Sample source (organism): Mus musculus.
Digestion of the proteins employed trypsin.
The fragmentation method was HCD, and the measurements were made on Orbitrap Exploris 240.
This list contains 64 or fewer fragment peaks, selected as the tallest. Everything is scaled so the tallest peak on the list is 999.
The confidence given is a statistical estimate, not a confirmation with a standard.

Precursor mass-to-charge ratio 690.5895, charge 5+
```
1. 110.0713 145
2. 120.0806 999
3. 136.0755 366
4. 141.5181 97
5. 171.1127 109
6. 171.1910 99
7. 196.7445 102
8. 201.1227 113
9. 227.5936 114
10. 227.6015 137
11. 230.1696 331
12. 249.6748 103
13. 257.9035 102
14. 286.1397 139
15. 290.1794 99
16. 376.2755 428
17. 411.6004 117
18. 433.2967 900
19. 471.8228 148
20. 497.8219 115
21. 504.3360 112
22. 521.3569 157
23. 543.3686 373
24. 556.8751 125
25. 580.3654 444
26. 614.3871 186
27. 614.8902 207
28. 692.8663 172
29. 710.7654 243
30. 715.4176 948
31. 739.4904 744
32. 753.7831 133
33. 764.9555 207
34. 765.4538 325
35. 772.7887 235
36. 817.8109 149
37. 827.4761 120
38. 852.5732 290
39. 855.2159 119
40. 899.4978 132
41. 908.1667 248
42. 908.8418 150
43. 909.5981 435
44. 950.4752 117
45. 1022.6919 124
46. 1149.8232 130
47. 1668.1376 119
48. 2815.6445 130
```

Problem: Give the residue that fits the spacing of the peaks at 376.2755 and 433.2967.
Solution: It works out to 57.0212, which fits glycine (G) (residue mass 57.0215).

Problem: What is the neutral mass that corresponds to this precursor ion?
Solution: It comes to 3447.911 Da, via (m/z − 1.00728) × 5.

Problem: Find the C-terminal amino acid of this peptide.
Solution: K (lysine).

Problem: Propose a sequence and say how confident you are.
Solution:
* [TMT6plex]-LK[TMT6plex]EIVADSDVMLK[TMT6plex]EGYENFFGK[TMT6plex] (confidence 0.99)

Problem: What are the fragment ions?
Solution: 120.0806 is immonium F, 715.4176 is b9(2+), 433.2967 is y2, 580.3654 is y3, 376.2755 is y1, 136.0755 is immonium Y, 230.1696 is whole tag, 765.4538 is b10(2+) M+1, 908.1667 is b18(3+), 710.7654 is b13(3+), 772.7887 is b15(3+), 614.8902 is b7(2+) M+1, 764.9555 is b10(2+), 614.3871 is b7(2+), 521.3569 is b5(2+), 471.8228 is b4(2+), 286.1397 is internal-VAD, 753.7831 is b14(3+), 556.8751 is b6(2+), 171.1127 is internal-VA